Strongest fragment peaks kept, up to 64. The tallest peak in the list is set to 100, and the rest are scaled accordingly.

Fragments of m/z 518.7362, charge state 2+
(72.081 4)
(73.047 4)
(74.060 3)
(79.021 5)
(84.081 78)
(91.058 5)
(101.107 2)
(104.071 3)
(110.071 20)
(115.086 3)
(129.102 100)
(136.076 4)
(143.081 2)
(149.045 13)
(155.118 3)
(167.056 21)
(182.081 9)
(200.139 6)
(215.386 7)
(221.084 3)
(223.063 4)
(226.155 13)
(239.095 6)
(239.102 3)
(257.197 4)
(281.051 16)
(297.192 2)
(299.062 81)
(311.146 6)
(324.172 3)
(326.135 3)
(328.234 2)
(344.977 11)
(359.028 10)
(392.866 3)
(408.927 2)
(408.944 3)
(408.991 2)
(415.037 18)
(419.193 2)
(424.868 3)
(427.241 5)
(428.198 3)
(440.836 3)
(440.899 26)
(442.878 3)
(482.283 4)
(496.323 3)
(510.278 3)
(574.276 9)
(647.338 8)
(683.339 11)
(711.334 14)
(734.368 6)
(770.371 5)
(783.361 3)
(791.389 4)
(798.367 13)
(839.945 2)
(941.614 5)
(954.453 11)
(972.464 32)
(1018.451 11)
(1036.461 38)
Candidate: RAAQM[+15.9949]HSGY - fairly high
Calculated mass: 1035.4556 Da; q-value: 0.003; Observed mass: 1035.458 Da
Peak assignments: 1036.461 = parent, 110.071 = immonium H, 711.334 = b6, 798.367 = b7, 683.339 = a6, 574.276 = b5, 182.081 = y1, 647.338 = b6-CH4SO, 734.368 = b7-CH4SO, 770.371 = a7, 427.241 = b4, 791.389 = b8-CH4SO, 136.076 = immonium Y, 239.102 = y2, 326.135 = y3, 428.198 = b8(2+), 510.278 = b5-CH4SO, 419.193 = b8-H2O(2+)

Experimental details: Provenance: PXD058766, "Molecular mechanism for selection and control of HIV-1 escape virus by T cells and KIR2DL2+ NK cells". The study covers Homo sapiens and Human immunodeficiency virus 1. Conditions of this sample: strain: CD4.221-C*12:02; material: B lymphoblastoid cells; treatment: HIV-1 NL4-3 PolV472A infection; genotype: virus Pol V472A mutant; time: 3 days post infection; extract: HLA class I peptides (W6/32 immunoprecipitation); fraction: odd fraction pool. These peptides were analyzed without prior protease digestion. These spectra were measured on Q Exactive HF.